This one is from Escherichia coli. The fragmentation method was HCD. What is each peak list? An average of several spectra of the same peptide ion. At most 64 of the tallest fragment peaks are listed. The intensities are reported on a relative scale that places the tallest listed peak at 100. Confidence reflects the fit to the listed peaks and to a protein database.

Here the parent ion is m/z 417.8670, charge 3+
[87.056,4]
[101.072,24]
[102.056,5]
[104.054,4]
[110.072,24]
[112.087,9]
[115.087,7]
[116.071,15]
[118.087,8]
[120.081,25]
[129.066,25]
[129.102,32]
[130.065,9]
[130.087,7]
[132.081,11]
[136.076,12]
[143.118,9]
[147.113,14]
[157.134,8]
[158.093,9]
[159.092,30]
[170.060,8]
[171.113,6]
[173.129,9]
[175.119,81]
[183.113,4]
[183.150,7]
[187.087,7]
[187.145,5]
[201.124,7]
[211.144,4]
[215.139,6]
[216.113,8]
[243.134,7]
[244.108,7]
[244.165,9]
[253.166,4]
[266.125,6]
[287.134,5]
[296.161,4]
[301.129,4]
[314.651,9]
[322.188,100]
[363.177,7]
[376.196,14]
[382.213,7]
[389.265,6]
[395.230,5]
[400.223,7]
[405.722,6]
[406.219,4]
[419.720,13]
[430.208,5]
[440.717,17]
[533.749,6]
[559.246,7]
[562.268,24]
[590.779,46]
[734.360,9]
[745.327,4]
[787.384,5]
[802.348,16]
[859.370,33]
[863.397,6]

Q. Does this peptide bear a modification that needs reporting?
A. No modification to report.

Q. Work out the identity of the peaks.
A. 322.188 -> y2 | 175.119 -> y1 | 590.779 -> y10(2+) | 159.092 -> imm W | 129.066 -> b2 | 120.081 -> imm F | 562.268 -> y9(2+) | 101.072 -> a2 | 440.717 -> y7(2+) | 376.196 -> y6(2+) | 158.093 -> a3 | 734.360 -> y6-NH3 | 112.087 -> imm R-NH3 | 216.113 -> internal GW-CO | 244.108 -> internal GW | 863.397 -> y7-NH3 | 430.208 -> internal GTRD | 102.056 -> imm E | 301.129 -> internal GGW

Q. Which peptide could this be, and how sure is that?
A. AGGWEGTRDFR [0.99]